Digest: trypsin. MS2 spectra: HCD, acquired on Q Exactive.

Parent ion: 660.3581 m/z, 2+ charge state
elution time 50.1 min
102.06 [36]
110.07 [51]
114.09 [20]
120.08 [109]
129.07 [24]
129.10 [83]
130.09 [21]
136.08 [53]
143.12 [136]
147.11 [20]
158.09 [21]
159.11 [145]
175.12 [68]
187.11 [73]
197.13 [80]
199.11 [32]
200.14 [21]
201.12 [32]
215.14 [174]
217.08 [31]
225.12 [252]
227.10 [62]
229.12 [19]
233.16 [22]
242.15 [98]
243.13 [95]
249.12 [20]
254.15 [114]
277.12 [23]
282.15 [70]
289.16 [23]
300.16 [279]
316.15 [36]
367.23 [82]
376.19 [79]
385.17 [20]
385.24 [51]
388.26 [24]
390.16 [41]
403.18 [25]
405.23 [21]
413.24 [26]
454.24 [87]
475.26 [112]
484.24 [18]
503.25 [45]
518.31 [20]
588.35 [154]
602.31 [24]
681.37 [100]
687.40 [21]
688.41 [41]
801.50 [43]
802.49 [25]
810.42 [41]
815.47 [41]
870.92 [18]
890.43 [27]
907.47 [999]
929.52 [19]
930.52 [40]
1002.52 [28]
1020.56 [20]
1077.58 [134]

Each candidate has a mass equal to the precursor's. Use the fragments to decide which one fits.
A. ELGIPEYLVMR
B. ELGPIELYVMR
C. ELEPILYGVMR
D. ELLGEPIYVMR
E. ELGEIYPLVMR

Best fit: A
How many b and y ions does each candidate match? 12 for A, 8 for B, 4 for C, 8 for D and 7 for E.

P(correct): 99%
Ions assigned: 102.06 is a_1 | 136.08 is imm. Y | 158.09 is y_1-NH3 | 175.12 is y_1 | 199.11 is int(PE-CO) | 215.14 is a_2 | 225.12 is b_2-H2O | 227.10 is int(PE) | 243.13 is b_2 | 282.15 is b_3-H2O | 300.16 is b_3 | 385.24 is a_4 | 390.16 is int(PEY) | 405.23 is y_3 | 413.24 is b_4 | 454.24 is y_7(2+) | 503.25 is int(IPEY) | 518.31 is y_4 | 681.37 is y_5 | 810.42 is y_6 | 907.47 is y_7 | 1020.56 is y_8 | 1077.58 is y_9
Another precursor seems to contribute: SVTDVVDIM[+15.9949]DANILVSGGR/3 at m/z 659.67, with 187.11 is b_2 | 289.16 is y_3 | 376.19 is y_4 | 403.18 is b_4 | 475.26 is y_5 | 588.35 is y_6 | 815.47 is y_8